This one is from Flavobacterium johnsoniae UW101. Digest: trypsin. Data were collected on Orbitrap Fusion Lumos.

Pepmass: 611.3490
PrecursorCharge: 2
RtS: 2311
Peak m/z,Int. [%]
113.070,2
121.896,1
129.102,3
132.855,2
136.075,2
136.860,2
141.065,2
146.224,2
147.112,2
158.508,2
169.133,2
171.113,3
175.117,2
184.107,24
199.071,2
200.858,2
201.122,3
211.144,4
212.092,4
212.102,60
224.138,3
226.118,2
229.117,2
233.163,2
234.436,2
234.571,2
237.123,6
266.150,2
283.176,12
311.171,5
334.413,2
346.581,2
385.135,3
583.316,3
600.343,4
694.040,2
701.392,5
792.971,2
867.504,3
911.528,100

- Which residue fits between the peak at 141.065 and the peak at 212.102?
  Gap of 71.037 observed, consistent with residue mass 71.037 for alanine (A).

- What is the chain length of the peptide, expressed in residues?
  The peptide has 11 residues.

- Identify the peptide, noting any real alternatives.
  [Delta:H(2)C(2)]-NAVPITPTLNR [0.90]

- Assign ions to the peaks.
  175.117 is y1 +R, 600.343 is y5, 701.392 is y6 +T, 911.528 is y8 +PI, 141.065 is b1 +[Delta:H(2)C(2)]-N, 212.102 is b2 +A, 311.171 is b3 +V, 583.316 is y5-NH3, 113.070 is a1, 184.107 is a2, 283.176 is a3, 171.113 is internal-AV, 211.144 is internal-PI

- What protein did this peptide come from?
  Alpha-S2-casein (CSN1S2, P02663, Bos taurus), residues 130 to 140.